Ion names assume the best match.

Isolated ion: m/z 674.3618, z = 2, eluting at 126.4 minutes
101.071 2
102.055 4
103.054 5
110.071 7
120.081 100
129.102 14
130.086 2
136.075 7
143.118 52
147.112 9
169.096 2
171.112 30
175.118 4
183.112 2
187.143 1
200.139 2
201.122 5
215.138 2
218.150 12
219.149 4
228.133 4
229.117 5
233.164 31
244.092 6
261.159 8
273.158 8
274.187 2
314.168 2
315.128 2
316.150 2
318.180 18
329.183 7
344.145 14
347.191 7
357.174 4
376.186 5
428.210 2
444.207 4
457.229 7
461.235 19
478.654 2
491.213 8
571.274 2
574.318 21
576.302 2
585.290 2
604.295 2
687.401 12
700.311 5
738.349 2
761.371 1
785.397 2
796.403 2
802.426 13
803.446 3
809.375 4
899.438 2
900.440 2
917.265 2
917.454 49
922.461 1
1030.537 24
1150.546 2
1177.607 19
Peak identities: y1 +K = 147.112, y2 +A = 218.150, y3 +E = 347.191, y4 +N = 461.235, y5 +L = 574.318, y6 +I = 687.401, y7 +D = 802.426, y8 +D = 917.454, y9 +L = 1030.537, y10 +F = 1177.607, b2 +AV = 171.112, b3 +F = 318.180, y1-H2O = 129.102, y1-NH3 = 130.086, y2-H2O = 200.139, y2-NH3 = 201.122, y3-H2O = 329.183, y4-NH3 = 444.207, y7-NH3 = 785.397, y8-H2O = 899.438, a2 = 143.118, int LN = 228.133, int LD = 229.117, int FL-CO = 233.164, int NE = 244.092, int FL = 261.159, int NEA = 315.128, int LDD = 344.145, int LNE = 357.174, int FLD = 376.186, int LNEA = 428.210, int LDDI = 457.229, int FLDD = 491.213, imm E = 102.055, imm F = 120.081, y8-H2O isotope = 900.440
Best match: AVFLDDILNEAK (prob. 99%)
Formula: C61H98N14O20
Matched intensity: 87%
Backbone bonds with an ion: 10 of 11
Precursor neutral mass: 1346.709 Da
Residues the ladder does not order: A1-V2

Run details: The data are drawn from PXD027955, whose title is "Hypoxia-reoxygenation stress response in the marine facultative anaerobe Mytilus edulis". Taxonomy: Mytilus edulis. Recorded for this sample: material: digestive gland mitochondria; extract: phosphoprotein enrichment; treatment: hypoxia-reoxygenation (10 min anoxia, 15 min reoxygenation). Digestion: trypsin. The data come from Q Exactive.